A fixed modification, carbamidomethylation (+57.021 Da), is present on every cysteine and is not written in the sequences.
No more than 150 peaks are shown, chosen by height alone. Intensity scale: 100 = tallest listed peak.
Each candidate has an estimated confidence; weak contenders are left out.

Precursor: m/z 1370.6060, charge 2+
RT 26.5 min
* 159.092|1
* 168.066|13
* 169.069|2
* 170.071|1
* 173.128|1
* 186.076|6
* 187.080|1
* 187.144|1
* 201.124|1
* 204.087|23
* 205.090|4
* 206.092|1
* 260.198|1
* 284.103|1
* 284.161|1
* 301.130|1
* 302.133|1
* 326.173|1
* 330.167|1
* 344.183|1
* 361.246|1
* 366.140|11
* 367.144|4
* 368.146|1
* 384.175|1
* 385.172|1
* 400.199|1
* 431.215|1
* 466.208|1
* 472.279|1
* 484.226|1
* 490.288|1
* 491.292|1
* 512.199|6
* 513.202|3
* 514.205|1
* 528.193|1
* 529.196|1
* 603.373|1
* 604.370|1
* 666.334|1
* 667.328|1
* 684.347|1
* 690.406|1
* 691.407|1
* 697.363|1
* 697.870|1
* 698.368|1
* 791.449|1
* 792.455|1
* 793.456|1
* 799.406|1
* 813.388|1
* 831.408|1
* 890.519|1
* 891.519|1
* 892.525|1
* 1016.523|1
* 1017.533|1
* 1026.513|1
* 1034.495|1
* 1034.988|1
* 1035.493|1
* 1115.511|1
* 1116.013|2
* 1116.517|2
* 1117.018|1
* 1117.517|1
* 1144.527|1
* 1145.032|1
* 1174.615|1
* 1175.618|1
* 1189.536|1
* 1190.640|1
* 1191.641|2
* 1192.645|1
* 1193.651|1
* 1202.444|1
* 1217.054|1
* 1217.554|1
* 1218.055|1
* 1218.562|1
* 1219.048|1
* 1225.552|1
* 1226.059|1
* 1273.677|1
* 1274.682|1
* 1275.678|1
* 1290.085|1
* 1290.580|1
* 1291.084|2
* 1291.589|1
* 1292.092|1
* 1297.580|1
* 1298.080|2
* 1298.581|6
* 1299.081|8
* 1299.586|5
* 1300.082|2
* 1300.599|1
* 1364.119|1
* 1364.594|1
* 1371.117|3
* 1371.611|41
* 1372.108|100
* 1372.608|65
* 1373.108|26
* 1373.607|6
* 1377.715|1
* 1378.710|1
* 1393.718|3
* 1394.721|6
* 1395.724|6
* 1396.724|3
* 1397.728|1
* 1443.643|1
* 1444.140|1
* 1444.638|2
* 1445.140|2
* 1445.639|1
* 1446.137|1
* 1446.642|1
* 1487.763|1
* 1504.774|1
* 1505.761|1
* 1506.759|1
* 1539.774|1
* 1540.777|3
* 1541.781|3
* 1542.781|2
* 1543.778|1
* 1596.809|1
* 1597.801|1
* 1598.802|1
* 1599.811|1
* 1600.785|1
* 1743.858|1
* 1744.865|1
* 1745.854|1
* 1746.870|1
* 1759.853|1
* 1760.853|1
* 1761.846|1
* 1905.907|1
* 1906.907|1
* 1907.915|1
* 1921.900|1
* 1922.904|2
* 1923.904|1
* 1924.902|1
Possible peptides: {"WNVTSLETLK, glycosylated (about 1550 Da of glycan, composition uncertain)": "90%"}
Labelled peaks: 159.092 [immonium W]; 168.066 [HexNAc-2H2O oxonium]; 169.069 [HexNAc-2H2O oxonium+i]; 170.071 [HexNAc-2H2O oxonium+2i]; 173.128 [int(VT-CO)]; 186.076 [HexNAc-H2O oxonium]; 187.080 [HexNAc-H2O oxonium+i]; 201.124 [int(VT)]; 204.087 [HexNAc oxonium]; 205.090 [HexNAc oxonium+i]; 206.092 [HexNAc oxonium+2i]; 260.198 [y_2]; 284.103 [b_2-NH3]; 301.130 [b_2]; 302.133 [b_2+i]; 326.173 [int(LET-H2O)]; 330.167 [int(SLE)]; 344.183 [int(LET)]; 361.246 [y_3]; 366.140 [HexHexNAc oxonium]; 367.144 [HexHexNAc oxonium+i]; 368.146 [HexHexNAc oxonium+2i]; 400.199 [b_3]; 431.215 [int(TSLE)]; 472.279 [y_4-H2O]; 490.288 [y_4]; 491.292 [y_4+i]; 512.199 [HexHexNAcFuc oxonium]; 513.202 [HexHexNAcFuc oxonium+i]; 514.205 [HexHexNAcFuc oxonium+2i]; 528.193 [Hex2HexNAc oxonium]; 529.196 [Hex2HexNAc oxonium+i]; 603.373 [y_5]; 690.406 [y_6]; 691.407 [y_6+i]; 697.363 [Y1(2+)]; 697.870 [Y1(2+)+i]; 698.368 [Y1(2+)+2i]; 791.449 [y_7]; 890.519 [y_8]; 1190.640 [Y0]; 1393.718 [Y1]; 1539.774 [Y1+Fuc]; 1596.809 [Y2]

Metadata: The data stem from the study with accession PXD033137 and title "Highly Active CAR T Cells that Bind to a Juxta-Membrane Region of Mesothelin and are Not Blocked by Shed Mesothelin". The sample was prepared from Homo sapiens. The sample: extract: anti-MSLN affinity-purified shed MSLN, trypsin digest; fraction: fraction 4. The digestion used trypsin. MS used: Orbitrap Fusion.